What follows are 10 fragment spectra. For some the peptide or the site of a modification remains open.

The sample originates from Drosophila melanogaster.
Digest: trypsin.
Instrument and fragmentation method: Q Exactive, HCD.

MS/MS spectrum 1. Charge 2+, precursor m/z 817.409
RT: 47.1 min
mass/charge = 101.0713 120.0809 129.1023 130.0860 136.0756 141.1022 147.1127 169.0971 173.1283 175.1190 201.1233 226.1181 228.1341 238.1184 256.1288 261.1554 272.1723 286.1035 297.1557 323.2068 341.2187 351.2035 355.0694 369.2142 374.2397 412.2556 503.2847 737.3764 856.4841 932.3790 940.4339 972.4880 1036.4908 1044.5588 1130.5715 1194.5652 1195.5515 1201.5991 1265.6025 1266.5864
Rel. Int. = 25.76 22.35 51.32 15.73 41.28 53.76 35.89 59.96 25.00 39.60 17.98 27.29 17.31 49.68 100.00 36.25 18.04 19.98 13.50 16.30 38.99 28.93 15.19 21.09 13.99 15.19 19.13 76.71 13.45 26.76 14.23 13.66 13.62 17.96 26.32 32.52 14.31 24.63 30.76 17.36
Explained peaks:
ion	m/z
y1-H2O	129.10
y1-NH3	130.09
a2	141.10
y1	147.11
b2	169.10
int SI-CO	173.13
int SI	201.12
a3	228.13
b3-H2O	238.12
b3	256.13
y2	261.16
a4	341.22
b4-H2O	351.20
b4	369.21
y3	374.24
y4	503.28
y9	1036.49
y11-CH4SO	1130.57
y11	1194.57
y12-CH4SO	1201.60
y12	1265.60
Match: PASIAGTGM[+15.9949]SLEEINK, almost certain, 99%
Modifications: oxidation on M9
Order taken from the database: P1-A2, G6-T7, G8-E12

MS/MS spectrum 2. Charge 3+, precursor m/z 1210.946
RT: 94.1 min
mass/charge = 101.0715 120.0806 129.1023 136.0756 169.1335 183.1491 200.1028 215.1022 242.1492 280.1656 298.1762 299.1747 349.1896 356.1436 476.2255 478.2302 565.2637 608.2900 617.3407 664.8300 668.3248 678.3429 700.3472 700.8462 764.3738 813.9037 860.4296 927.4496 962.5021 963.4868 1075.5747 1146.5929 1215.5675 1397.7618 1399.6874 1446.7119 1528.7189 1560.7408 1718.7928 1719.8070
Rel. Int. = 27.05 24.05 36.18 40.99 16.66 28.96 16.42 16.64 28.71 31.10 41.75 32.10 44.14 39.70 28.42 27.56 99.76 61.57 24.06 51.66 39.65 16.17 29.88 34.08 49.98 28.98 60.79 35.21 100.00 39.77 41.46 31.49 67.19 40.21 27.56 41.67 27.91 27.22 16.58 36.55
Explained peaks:
ion	m/z
immonium Q	101.07
y1-H2O	129.10
int AQ	200.10
int AIG	242.15
y3	349.19
int PEE	356.14
b4	476.23
y4	478.23
y5	565.26
b11++	608.29
b12++	664.83
int PEEIAQ	668.32
y6	678.34
b13++	700.35
b13++ isotope	700.85
b14++	764.37
b15++	813.90
b8	860.43
y9	962.50
y10	1075.57
b11	1215.57
b13	1399.69
y14	1446.71
y15	1560.74
Match: TMSRPVSTPEEIAQVATISANGDQAIGNLISEAMK selected as M+1, more likely than not, 70% / TMSRPVSTPEEIAQVATISAN[+0.9840]GDQAIGNLISEAMK, less likely, 20%
Deamidation and a 13C precursor both add about 1 Da.
From protein: Heat shock protein 60A (Hsp60A, O02649)

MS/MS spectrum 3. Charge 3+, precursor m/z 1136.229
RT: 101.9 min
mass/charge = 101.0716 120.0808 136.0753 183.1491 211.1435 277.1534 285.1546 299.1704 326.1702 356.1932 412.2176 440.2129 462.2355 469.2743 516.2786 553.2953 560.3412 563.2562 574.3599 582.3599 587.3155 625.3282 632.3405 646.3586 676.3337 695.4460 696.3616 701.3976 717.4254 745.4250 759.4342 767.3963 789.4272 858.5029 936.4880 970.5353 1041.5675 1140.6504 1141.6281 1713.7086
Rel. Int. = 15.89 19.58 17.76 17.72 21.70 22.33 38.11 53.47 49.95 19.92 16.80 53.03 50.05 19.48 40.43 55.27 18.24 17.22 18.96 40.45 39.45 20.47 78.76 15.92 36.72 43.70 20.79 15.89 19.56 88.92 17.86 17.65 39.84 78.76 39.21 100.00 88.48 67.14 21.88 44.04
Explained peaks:
ion	m/z
immonium F	120.08
immonium Y	136.08
int AAAA	285.15
int DPL	326.17
int PTAAA	412.22
int PLDN	440.21
int PLDNL	553.30
b4	563.26
b5	676.33
y9	701.40
b6	789.43
b7	936.49
y12	970.54
y13	1041.57
y14	1140.65
b14	1713.71
Match: NRYELLFMDDDVSDPLDNLVAPTAAAAAAAAGK selected as M+1, highly likely, 90%
Modifications: none
From protein: LD07162p (vig, Q9V426)
Order taken from the database: N1-E4, M8-D14, P15-L19, P22-A24, A25-K33

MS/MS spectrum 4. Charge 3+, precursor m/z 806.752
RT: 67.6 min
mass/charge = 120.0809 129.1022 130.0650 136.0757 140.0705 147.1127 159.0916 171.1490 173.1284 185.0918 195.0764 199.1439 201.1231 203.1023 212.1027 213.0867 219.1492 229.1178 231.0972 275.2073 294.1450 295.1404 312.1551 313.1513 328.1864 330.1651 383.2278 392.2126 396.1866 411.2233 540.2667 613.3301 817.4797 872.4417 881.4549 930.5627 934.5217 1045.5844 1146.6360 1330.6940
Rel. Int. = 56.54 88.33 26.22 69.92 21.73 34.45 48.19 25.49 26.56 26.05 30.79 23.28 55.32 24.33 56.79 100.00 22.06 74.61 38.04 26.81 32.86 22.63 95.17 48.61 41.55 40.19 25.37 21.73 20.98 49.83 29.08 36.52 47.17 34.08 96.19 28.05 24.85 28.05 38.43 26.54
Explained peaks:
ion	m/z
y1-H2O	129.10
y1	147.11
immonium W	159.09
int VV-CO	171.15
int TV-CO	173.13
int VV	199.14
int TV	201.12
a2	203.10
int PN	212.10
b2-H2O	213.09
int VE	229.12
b2	231.10
y2	275.21
int PNT-H2O	295.14
b3-H2O	312.16
int PNT	313.15
int VVE	328.19
b3	330.17
b4-H2O	411.22
b5-H2O	540.27
y8	817.48
y16-H2O++	872.44
y16++	881.45
y9	930.56
y10	1045.58
y11	1146.64
y12-H2O	1330.69
Match: ETVVEVPNTTW[+15.9949]TDIGGLESVKK, less likely, 35%

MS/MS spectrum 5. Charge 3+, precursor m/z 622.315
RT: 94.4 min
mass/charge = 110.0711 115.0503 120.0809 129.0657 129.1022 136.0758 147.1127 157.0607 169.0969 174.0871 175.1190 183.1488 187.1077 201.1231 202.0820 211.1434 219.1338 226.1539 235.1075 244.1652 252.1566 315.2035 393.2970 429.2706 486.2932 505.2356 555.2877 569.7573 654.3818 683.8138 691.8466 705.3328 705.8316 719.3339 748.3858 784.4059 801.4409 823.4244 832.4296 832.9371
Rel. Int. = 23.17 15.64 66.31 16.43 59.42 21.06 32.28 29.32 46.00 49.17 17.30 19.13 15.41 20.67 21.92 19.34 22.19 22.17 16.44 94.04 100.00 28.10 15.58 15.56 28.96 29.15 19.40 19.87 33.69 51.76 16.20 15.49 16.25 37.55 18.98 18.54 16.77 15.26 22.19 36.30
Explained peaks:
ion	m/z
immonium F	120.08
y1-H2O	129.10
y1	147.11
a2	174.09
b2	202.08
y2-H2O	226.15
y2	244.17
y3	315.20
y9++	505.24
y15+++	555.29
y12++	691.85
y13++	748.39
y15-H2O++	823.42
y15++	832.43
y15++ isotope	832.94
Match: NSPAIIFIDEIDAIAPK with a calcium ion in place of two protons (+37.947 Da) (unlocalised), about even, 40%

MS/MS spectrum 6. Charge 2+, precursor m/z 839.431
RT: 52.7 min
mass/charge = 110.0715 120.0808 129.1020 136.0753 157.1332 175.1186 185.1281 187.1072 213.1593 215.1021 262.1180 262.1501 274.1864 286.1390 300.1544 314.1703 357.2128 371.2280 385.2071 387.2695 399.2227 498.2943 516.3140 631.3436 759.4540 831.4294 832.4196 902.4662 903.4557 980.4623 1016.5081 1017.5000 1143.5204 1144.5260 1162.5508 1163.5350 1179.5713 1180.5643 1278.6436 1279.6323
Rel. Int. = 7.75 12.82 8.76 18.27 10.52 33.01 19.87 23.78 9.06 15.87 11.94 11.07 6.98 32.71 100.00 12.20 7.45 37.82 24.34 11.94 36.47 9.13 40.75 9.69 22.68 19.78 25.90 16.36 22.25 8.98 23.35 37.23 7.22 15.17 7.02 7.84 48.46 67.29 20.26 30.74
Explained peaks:
ion	m/z
immonium Y	136.08
a2	157.13
y1	175.12
b2	185.13
int DV-CO	187.11
int LV	213.16
int DV	215.10
y2	274.19
int ADV	286.14
b3	300.15
int DVV	314.17
a4	371.23
int ADVV	385.21
y3	387.27
b4	399.22
b5	498.29
y4	516.31
y5	631.34
y7	832.42
y8	903.46
y9	1017.50
b11-H2O	1144.53
b11	1162.55
y10-NH3	1163.54
y10	1180.56
y11	1279.63
Match: IADVVYNASNN[+0.9840]ELVR, highly likely, 90%
Modifications: deamidation on N11
From protein: Small ribosomal subunit protein eS8 (RpS8, Q8MLY8)
Order taken from the database: I1-A2, S9-N10

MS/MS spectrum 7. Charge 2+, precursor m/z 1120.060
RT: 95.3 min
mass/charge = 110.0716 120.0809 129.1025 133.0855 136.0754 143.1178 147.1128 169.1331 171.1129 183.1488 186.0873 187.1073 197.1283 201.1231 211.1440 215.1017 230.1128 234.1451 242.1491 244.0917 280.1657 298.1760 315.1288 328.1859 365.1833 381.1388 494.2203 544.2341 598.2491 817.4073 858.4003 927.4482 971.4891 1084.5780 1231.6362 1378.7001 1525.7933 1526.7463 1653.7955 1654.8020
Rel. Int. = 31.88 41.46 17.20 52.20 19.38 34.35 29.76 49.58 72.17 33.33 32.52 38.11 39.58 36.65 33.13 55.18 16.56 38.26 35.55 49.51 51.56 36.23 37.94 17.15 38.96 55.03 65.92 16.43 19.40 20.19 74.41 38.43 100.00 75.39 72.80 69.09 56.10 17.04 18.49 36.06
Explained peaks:
ion	m/z
immonium F	120.08
y1-H2O	129.10
a2	143.12
y1	147.11
b2	171.11
int AN	186.09
int TGA	230.11
y2	234.15
b3	242.15
int NE	244.09
int ANE	315.13
y3	365.18
int N[-17.0265]GPE	381.14
y8	858.40
y9	971.49
y10	1084.58
y11	1231.64
y12	1378.70
y13	1525.79
Match: AVANETGAFFFLIN[-17.0265]GPEIMSK, more likely than not, 70%

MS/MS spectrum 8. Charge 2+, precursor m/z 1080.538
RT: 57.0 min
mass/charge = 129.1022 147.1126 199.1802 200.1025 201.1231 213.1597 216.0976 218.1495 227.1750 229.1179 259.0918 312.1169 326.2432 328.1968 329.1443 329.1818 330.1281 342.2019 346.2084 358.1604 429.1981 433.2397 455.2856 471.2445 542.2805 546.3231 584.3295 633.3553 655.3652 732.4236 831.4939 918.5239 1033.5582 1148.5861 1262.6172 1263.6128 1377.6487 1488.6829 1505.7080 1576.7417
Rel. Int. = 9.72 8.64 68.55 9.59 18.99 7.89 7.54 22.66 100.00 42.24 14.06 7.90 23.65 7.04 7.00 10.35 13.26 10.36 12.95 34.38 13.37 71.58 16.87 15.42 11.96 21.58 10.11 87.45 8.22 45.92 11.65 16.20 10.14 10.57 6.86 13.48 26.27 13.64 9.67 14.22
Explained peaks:
ion	m/z
y1-H2O	129.10
y1	147.11
a2	199.18
int AQ	200.10
y2-NH3	201.12
int IV	213.16
int SQ	216.10
y2	218.15
b2	227.18
int VE	229.12
int EE	259.09
int EEA-H2O	312.12
b3	326.24
y3-H2O	328.20
int EAQ	329.14
y3-NH3	329.18
int EEA	330.13
int IVE	342.20
y3	346.21
int VEE	358.16
int VEEA	429.20
y4	433.24
b4	455.29
int IVEE	471.24
y5	546.32
b5	584.33
y6	633.36
b6	655.37
y7	732.42
y8	831.49
y9	918.52
y10	1033.56
y11	1148.59
y12	1263.61
y13	1377.65
y14-NH3	1488.68
y14	1505.71
y15	1576.74
Match: LIVEEAQNDDN[+0.9840]SVVSLSQAK, almost certain, 98%
Modifications: deamidation on N11
Order taken from the database: none

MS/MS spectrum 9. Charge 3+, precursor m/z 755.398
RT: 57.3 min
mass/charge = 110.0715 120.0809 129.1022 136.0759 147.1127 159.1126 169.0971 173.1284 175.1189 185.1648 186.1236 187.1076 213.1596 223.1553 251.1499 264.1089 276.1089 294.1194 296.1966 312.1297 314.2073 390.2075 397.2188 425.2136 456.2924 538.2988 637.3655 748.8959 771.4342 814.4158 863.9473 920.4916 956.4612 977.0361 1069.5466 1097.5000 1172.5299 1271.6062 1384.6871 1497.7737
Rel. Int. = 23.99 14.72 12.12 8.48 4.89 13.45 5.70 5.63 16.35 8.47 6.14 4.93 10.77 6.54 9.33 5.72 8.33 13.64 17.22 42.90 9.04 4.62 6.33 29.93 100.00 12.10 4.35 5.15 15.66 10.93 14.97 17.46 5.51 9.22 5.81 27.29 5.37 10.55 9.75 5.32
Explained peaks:
ion	m/z
immonium H	110.07
int PA	169.10
y1	175.12
int IV-CO	185.16
int IV	213.16
int HL-CO	223.16
int HL	251.15
b3-H2O	294.12
b3	312.13
a4	397.22
b4	425.21
y4	456.29
b5	538.30
b6	637.37
y14++	748.90
y7	771.43
y15++	814.42
y16++	863.95
y17++	920.49
y18++	977.04
Match: SSHLIVMAATNRPN[+0.9840]SIDPALR, about even, 55% / SSHLIVMAATN[+0.9840]RPNSIDPALR, less likely, 30%
The fragments leave the site open.

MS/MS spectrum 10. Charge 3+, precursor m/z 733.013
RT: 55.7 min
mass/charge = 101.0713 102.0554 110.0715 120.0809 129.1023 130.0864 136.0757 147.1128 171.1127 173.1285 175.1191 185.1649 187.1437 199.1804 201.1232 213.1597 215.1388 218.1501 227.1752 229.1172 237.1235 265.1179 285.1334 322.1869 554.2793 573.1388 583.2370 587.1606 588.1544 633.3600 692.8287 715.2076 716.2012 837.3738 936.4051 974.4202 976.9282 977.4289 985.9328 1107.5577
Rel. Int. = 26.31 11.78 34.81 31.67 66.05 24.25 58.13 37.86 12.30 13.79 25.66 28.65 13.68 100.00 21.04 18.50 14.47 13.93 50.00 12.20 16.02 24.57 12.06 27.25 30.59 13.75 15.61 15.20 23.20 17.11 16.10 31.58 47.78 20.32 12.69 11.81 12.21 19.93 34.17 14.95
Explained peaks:
ion	m/z
immonium Q	101.07
immonium E	102.06
y1-H2O	129.10
y1-NH3	130.09
y1	147.11
a2	199.18
y2-NH3	201.12
y2	218.15
b2	227.18
y6	633.36
y17++	936.41
y18-H2O++	976.93
y18-NH3++	977.43
y18++	985.93
Match: LIVEEAQNDDNSVVSLSQAK with a calcium ion in place of two protons (+37.947 Da); the site is not settled, about even, 40%